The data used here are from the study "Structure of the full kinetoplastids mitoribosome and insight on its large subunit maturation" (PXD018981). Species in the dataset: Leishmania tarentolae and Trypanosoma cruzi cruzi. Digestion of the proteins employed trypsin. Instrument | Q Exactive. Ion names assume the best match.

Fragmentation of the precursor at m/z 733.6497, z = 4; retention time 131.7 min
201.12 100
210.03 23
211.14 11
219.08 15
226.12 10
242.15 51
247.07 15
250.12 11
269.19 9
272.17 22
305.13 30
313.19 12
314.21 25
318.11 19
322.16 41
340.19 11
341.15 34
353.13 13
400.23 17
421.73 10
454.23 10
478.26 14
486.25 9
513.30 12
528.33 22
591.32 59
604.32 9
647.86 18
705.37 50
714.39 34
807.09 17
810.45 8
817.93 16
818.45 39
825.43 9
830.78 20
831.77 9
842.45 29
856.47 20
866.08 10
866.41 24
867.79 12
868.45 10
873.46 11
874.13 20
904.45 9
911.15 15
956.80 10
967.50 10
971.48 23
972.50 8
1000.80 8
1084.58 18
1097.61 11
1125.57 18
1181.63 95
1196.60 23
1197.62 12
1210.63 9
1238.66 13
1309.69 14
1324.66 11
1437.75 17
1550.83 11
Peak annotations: 272.17 is y2 | 400.23 is y3 | 528.33 is y4 | 714.39 is y6 | 842.45 is y7 | 421.73 is y7^2 | 971.48 is y8 | 486.25 is y8^2 | 1084.58 is y9 | 1181.63 is y10 | 591.32 is y10^2 | 647.86 is y11^2 | 705.37 is y12^2 | 817.93 is y14^2 | 868.45 is y15^2 | 807.09 is y20^3 | 830.78 is y21^3 | 1309.69 is y22^2 | 873.46 is y22^3 | 911.15 is y23^3 | 201.12 is b2 | 314.21 is b3 | 513.30 is b5 | 1097.61 is b9 | 211.14 is LP internal | 226.12 is PQ internal | 242.15 is LQ internal | 313.19 is LQA internal | 340.19 is PLE internal | 341.15 is PQD internal | 454.23 is PQDL internal
Best candidate: SLLQAWELRVTPQDLPLEQGEKQPR
Chance of being right: 99%
Formula: C130H211N37O40
Precursor error: +2.8 ppm
Protein match: Small ribosomal subunit protein mS29 (LtaPh_1200400, A0A640KGW8)
Residues: 219-243
Taxon: Leishmania tarentolae
Measured neutral mass: 2930.570 Da
Stretches of unproven order: S1-L2, W6-R9, P12-Q13, G20-E21, P24-R25